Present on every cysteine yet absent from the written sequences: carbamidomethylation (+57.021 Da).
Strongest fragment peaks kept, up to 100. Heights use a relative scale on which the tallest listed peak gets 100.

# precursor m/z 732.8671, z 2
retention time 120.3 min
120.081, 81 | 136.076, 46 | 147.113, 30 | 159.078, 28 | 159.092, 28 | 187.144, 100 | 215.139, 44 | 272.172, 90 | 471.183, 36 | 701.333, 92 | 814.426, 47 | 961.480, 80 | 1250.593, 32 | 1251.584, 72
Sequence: ITGTMFLWNEPR
Confidence: 0.90
Modified residues: none; Molecular formula: C67H101N17O18S; Calculated monoisotopic mass: 1463.7231 Da; Intensity explained: 77%; Backbone bonds with an ion: 5 of 11; Protein match: 5'-3' exoribonuclease 1 (xrn-1, Q9BHK7); Position in protein: 992-1003; Order taken from the database: I1-T2, G3-M5, W8-E10, P11-R12
Fragment ions: 120.08 F immonium; 159.08 TG internal; 159.09 W immonium; 187.14 a2; 215.14 b2; 272.17 y2; 701.33 y5; 814.43 y6; 961.48 y7; 1250.59 y10

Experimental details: Derived from Caenorhabditis elegans. Experimental condition: material: whole animals, neuronal proteins labelled by TurboID; genotype: pkc-1(nj3) loss of function; pan-neuronal TurboID; time: young adult; extract: streptavidin-enriched proteins, total peptides. The digest was prepared with trypsin. MS2 spectra: HCD, acquired on Q Exactive HF.